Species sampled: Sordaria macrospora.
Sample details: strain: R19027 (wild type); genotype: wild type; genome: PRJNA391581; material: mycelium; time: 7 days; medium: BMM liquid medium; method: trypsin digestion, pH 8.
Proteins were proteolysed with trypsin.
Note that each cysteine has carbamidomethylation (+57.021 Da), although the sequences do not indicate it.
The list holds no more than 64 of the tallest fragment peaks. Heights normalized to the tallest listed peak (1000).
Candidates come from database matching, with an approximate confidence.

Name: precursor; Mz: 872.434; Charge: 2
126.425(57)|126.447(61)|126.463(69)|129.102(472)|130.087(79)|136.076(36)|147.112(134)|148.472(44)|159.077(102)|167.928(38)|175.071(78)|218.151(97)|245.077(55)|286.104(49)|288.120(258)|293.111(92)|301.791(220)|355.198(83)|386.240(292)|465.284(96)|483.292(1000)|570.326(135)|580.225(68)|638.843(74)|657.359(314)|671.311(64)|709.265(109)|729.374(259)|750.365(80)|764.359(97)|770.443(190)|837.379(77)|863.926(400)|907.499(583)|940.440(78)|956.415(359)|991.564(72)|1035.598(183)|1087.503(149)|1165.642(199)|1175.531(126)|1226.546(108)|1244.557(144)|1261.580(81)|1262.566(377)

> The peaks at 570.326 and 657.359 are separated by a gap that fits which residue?
Taking the difference yields 87.033, in agreement with serine (S), residue mass 87.032.

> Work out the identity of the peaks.
y1+ = 147.112; y2+ = 218.151; y4+ = 386.240; y5+ = 483.292; y6+ = 570.326; y7+ = 657.359; y8+ = 770.443; y9+ = 907.499; y10+ = 1035.598; b2+ = 159.077; b3+ = 288.120; b5+ = 580.225; b6+ = 709.265; b9+ = 1087.503; b11+ = 1261.580; y1-H2O+ = 129.102; y1-NH3+ = 130.087; b8-H2O+ = 956.415; b11-NH3+ = 1244.557; precursor-NH3++ = 863.926; internal SS = 175.071; internal EY = 293.111; imm Y = 136.076

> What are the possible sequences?
TGEYEEKHLSSPPAAK (confidence 0.99)

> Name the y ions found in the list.
y1, y2, y4, y5, y6, y7, y8, y9 and y10.

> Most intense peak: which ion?
The ion at m/z 483.292 is y5+, corresponding to the last 5 residues (PPAAK), charge 1+.

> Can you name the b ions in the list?
b2, b3, b5, b6, b9 and b11.